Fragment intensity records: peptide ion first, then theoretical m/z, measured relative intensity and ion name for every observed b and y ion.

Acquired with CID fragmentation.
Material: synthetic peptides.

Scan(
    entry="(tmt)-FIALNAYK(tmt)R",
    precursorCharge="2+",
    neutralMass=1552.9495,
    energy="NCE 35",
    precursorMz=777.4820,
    peaks=[(377.24,75,"b1"),(440.76,1,"y5²⁺"),(490.32,63,"b2"),(497.31,3,"y6²⁺"),(532.38,16,"y2"),(561.36,65,"b3"),(589.37,26,"y8²⁺"),(674.44,51,"b4"),(690.43,56,"b8²⁺"),(695.44,16,"y3"),(766.48,16,"y4"),(788.49,26,"b5"),(859.52,23,"b6"),(880.52,51,"y5"),(993.60,47,"y6"),(1022.59,15,"b7"),(1064.64,100,"y7"),(1177.73,71,"y8"),(1379.85,36,"b8")]
)

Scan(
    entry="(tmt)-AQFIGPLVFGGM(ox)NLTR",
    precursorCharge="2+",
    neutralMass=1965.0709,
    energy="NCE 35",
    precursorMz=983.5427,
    peaks=[(429.27,33,"b2"),(576.33,67,"b3"),(689.42,100,"b4"),(746.44,50,"b5"),(911.44,17,"y8"),(1055.65,33,"b8"),(1202.71,17,"b9"),(1220.65,33,"y11"),(1277.67,83,"y12"),(1390.75,17,"y13")]
)

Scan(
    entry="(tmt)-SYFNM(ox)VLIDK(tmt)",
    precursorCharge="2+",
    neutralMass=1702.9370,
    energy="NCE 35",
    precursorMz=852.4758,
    peaks=[(317.20,8,"b1"),(376.28,100,"y1"),(480.27,13,"b2"),(491.30,28,"y2"),(604.39,23,"y3"),(627.33,15,"b3"),(717.47,30,"y4"),(741.38,17,"b4"),(816.54,14,"y5"),(888.41,10,"b5"),(963.57,5,"y6"),(987.48,15,"b6"),(1077.62,8,"y7"),(1100.56,17,"b7"),(1213.65,19,"b8"),(1224.69,9,"y8"),(1328.68,64,"b9"),(1387.75,7,"y9")]
)

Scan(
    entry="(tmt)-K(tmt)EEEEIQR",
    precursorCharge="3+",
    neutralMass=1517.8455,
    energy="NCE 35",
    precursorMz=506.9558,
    peaks=[(175.12,21,"y1"),(294.22,9,"b1²⁺"),(303.18,4,"y2"),(358.74,34,"b2²⁺"),(402.20,3,"y6²⁺"),(416.26,36,"y3"),(423.26,39,"b3²⁺"),(487.78,31,"b4²⁺"),(545.30,18,"y4"),(552.30,100,"b5²⁺"),(587.43,2,"b1"),(608.84,56,"b6²⁺"),(672.87,86,"b7²⁺"),(674.35,22,"y5"),(803.39,11,"y6"),(932.43,5,"y7"),(1103.60,1,"b5"),(1216.68,1,"b6")]
)

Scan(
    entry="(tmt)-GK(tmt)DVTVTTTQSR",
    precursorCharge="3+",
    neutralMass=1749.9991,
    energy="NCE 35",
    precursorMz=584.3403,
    peaks=[(175.12,2,"y1"),(322.73,2,"b2²⁺"),(380.24,100,"b3²⁺"),(429.78,13,"b4²⁺"),(480.30,9,"b5²⁺"),(491.26,2,"y4"),(529.83,21,"b6²⁺"),(554.29,4,"y10²⁺"),(592.30,2,"y5"),(630.88,5,"b8²⁺"),(644.45,1,"b2"),(681.41,4,"b9²⁺"),(693.35,10,"y6"),(732.91,2,"y11²⁺"),(745.43,7,"b10²⁺"),(759.48,1,"b3"),(788.95,11,"b11²⁺"),(792.42,5,"y7"),(893.47,7,"y8"),(992.54,22,"y9")]
)

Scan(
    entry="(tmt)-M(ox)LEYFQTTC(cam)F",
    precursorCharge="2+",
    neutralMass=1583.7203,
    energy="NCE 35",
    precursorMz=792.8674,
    peaks=[(326.12,41,"y2"),(377.21,4,"b1"),(427.16,13,"y3"),(490.29,4,"b2"),(528.21,19,"y4"),(619.33,24,"b3"),(656.27,100,"y5"),(782.40,27,"b4"),(803.34,10,"y6"),(929.46,40,"b5"),(966.40,18,"y7"),(1057.52,52,"b6"),(1095.45,3,"y8"),(1158.57,31,"b7"),(1208.53,2,"y9"),(1259.62,67,"b8")]
)

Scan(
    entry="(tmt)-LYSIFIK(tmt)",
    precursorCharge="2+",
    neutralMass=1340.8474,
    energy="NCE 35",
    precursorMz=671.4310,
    peaks=[(343.25,63,"b1"),(375.26,3,"y4²⁺"),(376.28,68,"y1"),(489.36,47,"y2"),(506.32,50,"b2"),(593.35,64,"b3"),(636.43,94,"y3"),(706.43,48,"b4"),(749.51,37,"y4"),(836.54,76,"y5"),(853.50,58,"b5"),(966.59,38,"b6"),(999.61,100,"y6")]
)

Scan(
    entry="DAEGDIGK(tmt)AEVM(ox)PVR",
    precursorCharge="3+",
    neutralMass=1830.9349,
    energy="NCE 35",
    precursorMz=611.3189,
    peaks=[(175.12,2,"y1"),(187.07,5,"b2"),(309.18,3,"y5²⁺"),(316.11,8,"b3"),(371.24,25,"y3"),(373.14,7,"b4"),(373.70,1,"y6²⁺"),(409.22,1,"y7²⁺"),(488.16,20,"b5"),(508.27,100,"b8²⁺"),(518.28,29,"y4"),(543.79,44,"b9²⁺"),(587.84,17,"y8²⁺"),(601.25,45,"b6"),(616.36,47,"y9²⁺"),(617.34,55,"y5"),(658.27,43,"b7"),(672.90,61,"y10²⁺"),(730.41,25,"y11²⁺"),(731.36,40,"b12²⁺"),(746.39,41,"y6"),(758.92,97,"y12²⁺"),(779.88,4,"b13²⁺"),(817.42,59,"y7"),(823.44,33,"y13²⁺"),(829.42,25,"b14²⁺"),(1015.53,2,"b8")]
)

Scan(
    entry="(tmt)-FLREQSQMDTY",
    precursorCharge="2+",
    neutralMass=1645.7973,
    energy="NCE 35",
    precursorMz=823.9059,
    peaks=[(377.24,1,"b1"),(490.32,1,"b2"),(495.78,1,"b6²⁺"),(559.81,6,"b7²⁺"),(625.33,6,"b8²⁺"),(646.42,2,"b3"),(682.85,100,"b9²⁺"),(733.37,12,"b10²⁺"),(775.47,3,"b4"),(903.52,2,"b5"),(990.56,1,"b6"),(1118.62,3,"b7"),(1157.49,1,"y9"),(1249.66,1,"b8"),(1270.57,1,"y10"),(1364.68,1,"b9")]
)